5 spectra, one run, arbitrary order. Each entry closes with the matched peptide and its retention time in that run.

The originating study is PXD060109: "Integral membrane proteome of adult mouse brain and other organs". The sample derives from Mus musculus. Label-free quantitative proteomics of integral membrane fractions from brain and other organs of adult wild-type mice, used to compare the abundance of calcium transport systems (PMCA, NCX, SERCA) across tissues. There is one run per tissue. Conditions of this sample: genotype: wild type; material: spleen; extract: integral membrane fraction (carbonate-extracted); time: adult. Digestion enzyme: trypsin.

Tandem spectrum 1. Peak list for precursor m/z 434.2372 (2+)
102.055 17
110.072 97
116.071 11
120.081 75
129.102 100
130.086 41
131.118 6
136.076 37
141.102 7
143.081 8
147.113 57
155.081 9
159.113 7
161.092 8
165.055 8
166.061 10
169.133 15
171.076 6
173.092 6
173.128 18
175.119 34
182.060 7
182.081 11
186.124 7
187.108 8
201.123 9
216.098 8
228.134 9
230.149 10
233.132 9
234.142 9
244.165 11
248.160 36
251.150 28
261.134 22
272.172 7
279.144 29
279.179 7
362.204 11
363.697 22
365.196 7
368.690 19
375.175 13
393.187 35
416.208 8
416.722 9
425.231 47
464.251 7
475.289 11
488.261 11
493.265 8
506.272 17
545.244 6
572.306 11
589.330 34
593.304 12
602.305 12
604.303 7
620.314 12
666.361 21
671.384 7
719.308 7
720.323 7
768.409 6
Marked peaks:
147.11  y1
248.16  y2
362.20  y3
475.29  y4
589.33  y5
363.70  y6 2+
279.14  b2
393.19  b3
506.27  b4
620.31  b5
129.10  y1-H2O
130.09  y1-NH3
230.15  y2-H2O
572.31  y5-NH3
261.13  b2-H2O
375.18  b3-H2O
488.26  b4-H2O
602.31  b5-H2O
251.15  a2
365.20  a3
425.23  parent-H2O 2+
216.10  internal NT
228.13  internal NL
110.07  imm. H
Best candidate: [Formyl]-LHNLNTK (highly likely, 90%)
tR = 44.2 min

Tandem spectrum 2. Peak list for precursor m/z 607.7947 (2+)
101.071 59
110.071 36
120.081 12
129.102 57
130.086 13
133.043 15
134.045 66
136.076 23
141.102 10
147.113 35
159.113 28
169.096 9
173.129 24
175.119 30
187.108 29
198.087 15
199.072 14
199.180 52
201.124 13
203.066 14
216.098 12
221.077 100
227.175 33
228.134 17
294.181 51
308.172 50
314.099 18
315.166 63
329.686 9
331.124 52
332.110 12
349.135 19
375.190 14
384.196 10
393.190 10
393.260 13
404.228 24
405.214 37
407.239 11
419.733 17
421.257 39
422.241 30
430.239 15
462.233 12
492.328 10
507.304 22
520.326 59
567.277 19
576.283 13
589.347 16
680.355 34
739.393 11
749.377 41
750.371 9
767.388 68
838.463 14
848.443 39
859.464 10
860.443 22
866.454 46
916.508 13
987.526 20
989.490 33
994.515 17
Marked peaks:
134.05  y1
221.08  y2
349.14  y3
308.17  b3
421.26  b4
520.33  b5
680.36  b6
767.39  b7
384.20  b7 2+
866.45  b8
994.52  b9
203.07  y2-H2O
331.12  y3-H2O
332.11  y3-NH3
749.38  b7-H2O
375.19  b7-H2O 2+
848.44  b8-H2O
393.26  a4
492.33  a5
739.39  a7
838.46  a8
159.11  internal SV-CO
169.10  internal SV-H2O
187.11  internal SV
198.09  internal QS-H2O
216.10  internal QS
228.13  internal VQ
315.17  internal SVQ
407.24  internal GHLV
101.07  imm. Q
110.07  imm. H
133.04  imm. C(cam)
Best candidate: LGHLVC[Carbamidomethyl]SVQSD (almost certain, 99%)
tR = 56.8 min

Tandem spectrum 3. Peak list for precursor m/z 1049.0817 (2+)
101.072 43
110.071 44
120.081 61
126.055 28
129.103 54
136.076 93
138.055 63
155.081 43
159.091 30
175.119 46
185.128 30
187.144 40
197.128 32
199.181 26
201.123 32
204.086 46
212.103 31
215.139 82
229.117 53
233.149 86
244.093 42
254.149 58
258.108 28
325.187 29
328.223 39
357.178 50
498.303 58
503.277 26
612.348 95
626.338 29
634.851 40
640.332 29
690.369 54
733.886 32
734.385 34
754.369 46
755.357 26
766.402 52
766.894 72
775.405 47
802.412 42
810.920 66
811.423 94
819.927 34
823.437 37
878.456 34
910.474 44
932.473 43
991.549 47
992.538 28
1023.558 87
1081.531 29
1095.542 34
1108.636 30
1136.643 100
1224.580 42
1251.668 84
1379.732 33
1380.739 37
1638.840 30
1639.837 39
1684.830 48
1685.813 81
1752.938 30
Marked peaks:
233.15  y2
992.54  y18 2+
498.30  b4
612.35  b5
823.44  b7
910.47  b8
1023.56  b9
1136.64  b10
1251.67  b11
626.34  b11 2+
1379.73  b12
690.37  b12 2+
733.89  b13 2+
1638.84  b15
819.93  b15 2+
215.14  y2-H2O
328.22  y3-H2O
503.28  b9-H2O 2+
775.41  b14-H2O 2+
810.92  b15-H2O 2+
357.18  internal LDQ
640.33  internal PNSLLD
101.07  imm. Q
734.39  b13 2+ 13C
811.42  b15-H2O 2+ 13C
1380.74  b12 13C
1639.84  b15 13C
Best candidate: IRVENPNSLLDQSTALLTL (almost certain, 99%)
tR = 135.7 min

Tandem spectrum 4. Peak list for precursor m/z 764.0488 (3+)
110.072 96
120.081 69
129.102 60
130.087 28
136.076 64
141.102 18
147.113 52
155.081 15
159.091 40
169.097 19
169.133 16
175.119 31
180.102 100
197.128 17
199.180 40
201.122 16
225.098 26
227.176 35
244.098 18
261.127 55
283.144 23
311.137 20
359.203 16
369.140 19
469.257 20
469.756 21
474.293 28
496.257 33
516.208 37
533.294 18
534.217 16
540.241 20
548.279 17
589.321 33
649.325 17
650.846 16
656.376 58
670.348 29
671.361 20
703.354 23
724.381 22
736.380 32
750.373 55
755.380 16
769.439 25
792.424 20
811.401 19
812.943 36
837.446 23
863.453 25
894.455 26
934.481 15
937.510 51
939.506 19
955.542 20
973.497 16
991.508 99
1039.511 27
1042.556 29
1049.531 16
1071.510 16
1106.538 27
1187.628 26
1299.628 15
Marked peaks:
147.11  y1
474.29  y4
589.32  y5
736.38  y6
837.45  y7
894.46  y8
991.51  y9
496.26  y9 2+
1106.54  y10
261.13  b2
1071.51  b10
1299.63  b12
129.10  y1-H2O
130.09  y1-NH3
973.50  y9-H2O
197.13  b2-CH4SO
110.07  imm. H
120.08  imm. F
Best candidate: LM[Oxidation]LSDSHISAIDPGTFN[Deamidated]DLVK (almost certain, 98%)
tR = 114.1 min

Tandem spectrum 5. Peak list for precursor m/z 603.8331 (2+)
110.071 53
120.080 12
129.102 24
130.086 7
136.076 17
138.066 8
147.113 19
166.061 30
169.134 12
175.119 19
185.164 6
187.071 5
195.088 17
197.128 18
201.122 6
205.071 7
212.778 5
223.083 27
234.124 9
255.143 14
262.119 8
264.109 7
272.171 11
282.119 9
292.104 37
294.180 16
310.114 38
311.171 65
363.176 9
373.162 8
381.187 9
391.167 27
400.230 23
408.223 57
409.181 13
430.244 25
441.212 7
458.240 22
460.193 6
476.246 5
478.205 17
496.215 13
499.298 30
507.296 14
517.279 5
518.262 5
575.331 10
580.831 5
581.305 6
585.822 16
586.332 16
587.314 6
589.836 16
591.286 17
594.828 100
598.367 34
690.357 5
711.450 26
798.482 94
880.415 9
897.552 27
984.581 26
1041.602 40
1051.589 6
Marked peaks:
175.12  y1
272.17  y2
400.23  y4
499.30  y5
598.37  y6
711.45  y7
798.48  y8
897.55  y9
984.58  y10
1041.60  y11
166.06  b1
223.08  b2
310.11  b3
409.18  b4
496.22  b5
255.14  y2-NH3
205.07  b2-H2O
292.10  b3-H2O
478.21  b5-H2O
591.29  b6-H2O
690.36  b7-H2O
138.07  a1
195.09  a2
282.12  a3
381.19  a4
594.83  parent-H2O 2+
201.12  internal SI
110.07  imm. H
Best candidate: [Formyl]-HGSVSIVVGAPR (highly likely, 90%)
tR = 69.9 min